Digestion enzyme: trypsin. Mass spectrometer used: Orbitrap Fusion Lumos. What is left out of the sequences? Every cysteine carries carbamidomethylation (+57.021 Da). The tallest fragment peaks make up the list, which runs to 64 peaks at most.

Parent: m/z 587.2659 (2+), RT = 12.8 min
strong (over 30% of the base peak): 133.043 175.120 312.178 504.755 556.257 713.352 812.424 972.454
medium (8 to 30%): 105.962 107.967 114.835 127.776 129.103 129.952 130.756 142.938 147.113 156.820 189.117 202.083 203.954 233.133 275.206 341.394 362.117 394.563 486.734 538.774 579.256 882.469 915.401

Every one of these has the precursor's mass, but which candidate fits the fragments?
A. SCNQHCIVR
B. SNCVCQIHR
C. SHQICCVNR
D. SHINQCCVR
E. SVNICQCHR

Answer: B, SNCVCQIHR. Matched fragment ions of the b and y series: 3 for A, 8 for B, 1 for C, 1 for D and 2 for E.

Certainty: very strong, 99%
Identified fragments: {"713.352": "y5", "175.120": "y1", "812.424": "y6", "972.454": "y7", "312.178": "y2", "133.043": "immonium C(cam)", "362.117": "b3", "486.734": "y7(2+)", "202.083": "b2"}